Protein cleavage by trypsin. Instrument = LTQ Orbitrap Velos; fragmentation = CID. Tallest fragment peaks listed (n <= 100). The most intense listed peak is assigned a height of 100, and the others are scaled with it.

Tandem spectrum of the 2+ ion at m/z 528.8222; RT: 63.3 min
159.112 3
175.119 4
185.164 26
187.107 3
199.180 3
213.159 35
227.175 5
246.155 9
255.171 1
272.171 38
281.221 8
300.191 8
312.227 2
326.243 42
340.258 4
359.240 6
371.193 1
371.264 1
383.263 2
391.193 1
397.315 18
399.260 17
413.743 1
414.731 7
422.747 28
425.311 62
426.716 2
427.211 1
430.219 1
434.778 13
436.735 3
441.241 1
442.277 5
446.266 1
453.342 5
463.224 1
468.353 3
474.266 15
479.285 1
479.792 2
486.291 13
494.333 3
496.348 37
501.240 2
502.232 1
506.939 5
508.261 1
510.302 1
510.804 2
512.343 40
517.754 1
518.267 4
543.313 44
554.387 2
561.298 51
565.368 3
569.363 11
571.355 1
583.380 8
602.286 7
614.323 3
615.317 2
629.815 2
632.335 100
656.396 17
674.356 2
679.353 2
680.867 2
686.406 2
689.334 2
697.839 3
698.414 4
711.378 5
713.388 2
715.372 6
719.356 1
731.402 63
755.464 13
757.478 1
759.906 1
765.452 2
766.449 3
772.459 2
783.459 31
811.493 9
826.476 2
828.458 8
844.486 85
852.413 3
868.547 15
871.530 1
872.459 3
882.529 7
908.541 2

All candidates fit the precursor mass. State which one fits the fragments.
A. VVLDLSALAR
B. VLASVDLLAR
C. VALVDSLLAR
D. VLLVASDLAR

VLLVASDLAR (D).

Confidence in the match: high
Peak assignments: 175.119 = y1, 185.164 = a2, 199.180 = internal LL-CO, 213.159 = b2, 227.175 = internal LL, 246.155 = y2, 326.243 = b3, 359.240 = y3, 397.315 = a4, 413.743 = y8-H2O++, 422.747 = y8++, 425.311 = b4, 468.353 = a5, 474.266 = y4, 479.285 = y9++, 496.348 = b5, 561.298 = y5, 565.368 = b6-H2O, 583.380 = b6, 614.323 = y6-H2O, 632.335 = y6, 698.414 = b7, 713.388 = y7-H2O, 731.402 = y7, 811.493 = b8, 826.476 = y8-H2O, 844.486 = y8, 882.529 = b9